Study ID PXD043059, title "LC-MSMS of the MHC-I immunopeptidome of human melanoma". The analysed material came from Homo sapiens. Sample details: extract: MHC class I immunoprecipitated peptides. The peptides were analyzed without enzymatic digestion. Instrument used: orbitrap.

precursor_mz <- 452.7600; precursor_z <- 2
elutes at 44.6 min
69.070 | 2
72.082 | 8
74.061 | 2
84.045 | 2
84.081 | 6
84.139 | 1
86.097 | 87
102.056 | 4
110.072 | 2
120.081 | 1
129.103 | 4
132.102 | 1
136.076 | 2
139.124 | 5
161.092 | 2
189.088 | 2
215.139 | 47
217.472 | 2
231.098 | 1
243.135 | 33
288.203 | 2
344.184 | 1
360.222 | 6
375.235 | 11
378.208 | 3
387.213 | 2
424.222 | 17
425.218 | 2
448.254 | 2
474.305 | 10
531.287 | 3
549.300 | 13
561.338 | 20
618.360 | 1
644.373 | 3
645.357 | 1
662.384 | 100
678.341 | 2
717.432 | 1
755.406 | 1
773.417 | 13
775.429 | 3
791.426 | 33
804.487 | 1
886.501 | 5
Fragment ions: y1 +I at 132.102 | y2 +R at 288.203 | y3 +S at 375.235 | y4 +V at 474.305 | y5 +S at 561.338 | y6 +T at 662.384 | y7 +E at 791.426 | b2 +IE at 243.135 | b3 +T at 344.184 | b7 at 773.417 | b7^2 at 387.213 | y6-H2O at 644.373 | y6-NH3 at 645.357 | b7-H2O at 755.406 | b7-H2O^2 at 378.208 | a2 at 215.139 | int TS-CO at 161.092 | int TS at 189.088 | int ET at 231.098 | Imm-V at 72.082 | Imm-T at 74.061 | Imm-E-H2O at 84.045 | Imm-L/I at 86.097 | Imm-E at 102.056
Best candidate: IETSVSRI (confidence 99%)
Chemical formula: C38H69N11O14 | Calculated monoisotopic mass: 903.5025 Da | Mass error: +3.2 ppm | Share of listed intensity explained: 83% | Source protein: Disco-interacting protein 2 homolog B (DIP2B, Q9P265) | Residues: 1479-1486 | Protein's organism: Homo sapiens | Neutral mass: 903.505 Da | Order not shown by the fragments: none